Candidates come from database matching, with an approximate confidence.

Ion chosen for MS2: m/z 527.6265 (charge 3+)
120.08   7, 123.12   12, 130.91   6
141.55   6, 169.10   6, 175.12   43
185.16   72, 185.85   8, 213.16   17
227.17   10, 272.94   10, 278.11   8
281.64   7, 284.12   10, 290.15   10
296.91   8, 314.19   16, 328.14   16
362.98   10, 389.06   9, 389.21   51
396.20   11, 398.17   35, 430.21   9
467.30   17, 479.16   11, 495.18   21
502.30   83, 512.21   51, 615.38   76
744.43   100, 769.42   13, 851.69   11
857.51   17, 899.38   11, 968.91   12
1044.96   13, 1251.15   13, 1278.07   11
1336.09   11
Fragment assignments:
ion	m/z
y1 +R	175.12
y2 +D	290.15
y3 +V	389.21
y4 +L	502.30
y5 +I	615.38
y6 +E	744.43
y7 +I	857.51
b2 +IV	213.16
a2	185.16
int PA	169.10
int IL	227.17
int PAD	284.12
int PADN	398.17
int PADNN	512.21
Putative IDs:
#1 IVPADNNIEILVDR | secure
Modified residues: none
Elemental formula: C69H117N19O23
Monoisotopic mass: 1579.8570 Da
Precursor error: +0.4 ppm
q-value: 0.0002
Protein: CARDB domain-containing protein (THSYN_09635, A0A2K8UGR2)
Location: 198-211
Species: Candidatus Thiodictyon
Observed mass: 1579.858 Da

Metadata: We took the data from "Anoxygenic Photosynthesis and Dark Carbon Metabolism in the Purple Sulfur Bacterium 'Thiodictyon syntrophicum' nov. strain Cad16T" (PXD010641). Sample: Candidatus Thiodictyon syntrophicum str. Cad16. Cell pellets lysed in sodium deoxycholate, sonicated, digested with iST kit; nanoLC C18 column, Q Exactive DDA, label-free quantification with MaxQuant. Recorded for this sample: strain: Cad16T; genome: GCA_002813775.1; material: cells from in situ dialysis bag culture; medium: autotrophic Pfennig's medium II; setting: Lake Cadagno chemocline, in situ. The proteins were cleaved with trypsin. Mass spectrometer Q Exactive, fragmentation HCD.